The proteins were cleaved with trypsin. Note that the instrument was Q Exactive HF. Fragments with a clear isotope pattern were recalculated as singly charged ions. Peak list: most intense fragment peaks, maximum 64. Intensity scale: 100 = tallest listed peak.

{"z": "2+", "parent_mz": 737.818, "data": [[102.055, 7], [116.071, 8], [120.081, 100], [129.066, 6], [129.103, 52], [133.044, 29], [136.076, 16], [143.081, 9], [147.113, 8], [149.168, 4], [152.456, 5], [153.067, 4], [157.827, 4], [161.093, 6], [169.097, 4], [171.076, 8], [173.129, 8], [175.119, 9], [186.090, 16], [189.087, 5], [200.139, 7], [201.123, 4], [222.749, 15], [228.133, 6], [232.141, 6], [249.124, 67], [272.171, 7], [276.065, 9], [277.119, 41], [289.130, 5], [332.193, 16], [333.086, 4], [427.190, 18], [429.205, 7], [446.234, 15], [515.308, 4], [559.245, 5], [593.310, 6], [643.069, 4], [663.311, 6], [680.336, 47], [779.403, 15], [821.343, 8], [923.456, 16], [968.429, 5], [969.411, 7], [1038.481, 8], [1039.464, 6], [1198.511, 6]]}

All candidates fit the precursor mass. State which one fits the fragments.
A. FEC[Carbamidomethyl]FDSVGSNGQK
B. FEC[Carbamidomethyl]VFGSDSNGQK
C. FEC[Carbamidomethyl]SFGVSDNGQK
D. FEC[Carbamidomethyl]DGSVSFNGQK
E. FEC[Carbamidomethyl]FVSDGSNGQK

FEC[Carbamidomethyl]DGSVSFNGQK (D).

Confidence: high, 99%
Peak annotations: 102.055: immonium E, 120.081: immonium F, 129.103: y1-H2O, 133.044: immonium C(cam), 147.113: y1, 249.124: a2, 276.065: int C[Carbamidomethyl]D, 277.119: b2, 332.193: y3, 333.086: int C[Carbamidomethyl]DG, 429.205: y4-NH3, 446.234: y4, 593.310: y5, 663.311: y6-NH3, 680.336: y6, 779.403: y7, 923.456: y9, 1038.481: y10, 1198.511: y11